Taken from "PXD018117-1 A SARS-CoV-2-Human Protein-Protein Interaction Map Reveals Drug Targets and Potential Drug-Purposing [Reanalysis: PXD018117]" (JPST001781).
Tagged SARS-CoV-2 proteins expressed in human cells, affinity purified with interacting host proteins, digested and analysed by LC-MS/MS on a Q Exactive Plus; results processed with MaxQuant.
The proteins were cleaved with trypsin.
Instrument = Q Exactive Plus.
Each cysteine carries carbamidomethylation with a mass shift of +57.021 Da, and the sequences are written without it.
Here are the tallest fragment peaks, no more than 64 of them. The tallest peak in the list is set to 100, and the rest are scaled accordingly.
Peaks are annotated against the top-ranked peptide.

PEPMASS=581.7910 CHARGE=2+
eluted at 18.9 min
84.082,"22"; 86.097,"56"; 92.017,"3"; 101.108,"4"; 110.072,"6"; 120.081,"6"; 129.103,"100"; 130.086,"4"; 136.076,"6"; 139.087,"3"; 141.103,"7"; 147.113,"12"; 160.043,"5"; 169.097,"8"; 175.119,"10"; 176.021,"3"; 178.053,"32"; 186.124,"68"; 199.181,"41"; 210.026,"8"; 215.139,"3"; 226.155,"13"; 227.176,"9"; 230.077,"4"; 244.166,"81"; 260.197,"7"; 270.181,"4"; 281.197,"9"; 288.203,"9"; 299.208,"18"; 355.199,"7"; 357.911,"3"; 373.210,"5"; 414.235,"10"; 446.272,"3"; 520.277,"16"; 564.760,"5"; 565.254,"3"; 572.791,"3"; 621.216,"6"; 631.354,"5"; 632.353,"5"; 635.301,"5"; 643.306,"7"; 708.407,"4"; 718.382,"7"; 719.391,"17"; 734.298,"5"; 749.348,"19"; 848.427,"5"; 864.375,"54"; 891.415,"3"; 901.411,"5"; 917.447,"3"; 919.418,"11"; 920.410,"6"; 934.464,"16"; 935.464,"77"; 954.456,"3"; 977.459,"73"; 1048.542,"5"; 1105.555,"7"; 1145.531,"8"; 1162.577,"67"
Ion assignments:
  147.113 y1 +K
  244.166 y2 +P
  373.210 y3 +E
  520.277 y4 +F
  635.301 y5 +D
  749.348 y6 +N
  864.375 y7 +D
  977.459 y8 +I
  1105.555 y9 +K
  186.124 b2 +GK
  299.208 b3 +I
  414.235 b4 +D
  643.306 b6 +ND
  919.418 b8 +FE
  129.103 y1-H2O
  130.086 y1-NH3
  226.155 y2-H2O
  355.199 y3-H2O
  169.097 b2-NH3
  281.197 b3-H2O
  901.411 b8-H2O
  572.791 p-H2O^2
  1162.577 p
  230.077 int. DN
  84.082 immonium K-NH3
  86.097 immonium L/I
  101.108 immonium K
  120.081 immonium F
Candidate: GKIDNDFEPK
Confidence: 0.99
Competing matches: none found
Mods: none; Elemental formula: C51H79N13O18; Calculated monoisotopic mass: 1161.5666 Da; Explained intensity: 67%; Precursor neutral mass: 1161.567 Da